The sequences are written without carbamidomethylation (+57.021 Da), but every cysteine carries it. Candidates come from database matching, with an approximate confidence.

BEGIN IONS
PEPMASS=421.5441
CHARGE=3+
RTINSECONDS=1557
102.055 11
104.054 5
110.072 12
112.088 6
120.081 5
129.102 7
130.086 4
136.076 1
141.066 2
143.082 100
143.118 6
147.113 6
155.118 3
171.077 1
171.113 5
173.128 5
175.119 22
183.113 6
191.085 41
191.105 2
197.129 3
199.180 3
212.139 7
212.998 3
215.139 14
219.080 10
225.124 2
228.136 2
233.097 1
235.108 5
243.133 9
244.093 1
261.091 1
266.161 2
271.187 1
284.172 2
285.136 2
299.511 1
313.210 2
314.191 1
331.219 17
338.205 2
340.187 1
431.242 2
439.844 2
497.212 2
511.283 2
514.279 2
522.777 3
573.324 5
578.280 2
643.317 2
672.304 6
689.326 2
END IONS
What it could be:
1. SMELLNEDRR (probable)
Modified residues: none; Elemental formula: C50H87N17O19S; Calculated mass: 1261.6085 Da; Matched intensity: 34%; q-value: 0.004; Precursor neutral mass: 1261.610 Da; Order not shown by the fragments: S1-M2, E3-D8
Ion assignments: 191.085 [a2+], 175.119 [y1+], 331.219 [y2+], 102.055 [imm E], 219.080 [b2+], 672.304 [y5-NH3+], 112.088 [imm R-NH3], 104.054 [imm M], 522.777 [y8++], 313.210 [y2-H2O+], 314.191 [y2-NH3+]

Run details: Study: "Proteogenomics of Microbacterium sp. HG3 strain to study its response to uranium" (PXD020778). Origin (species): Microbacterium sp. Experimental condition: strain: HG3. Cleavage enzyme: trypsin. Acquisition instrument: Q Exactive HF.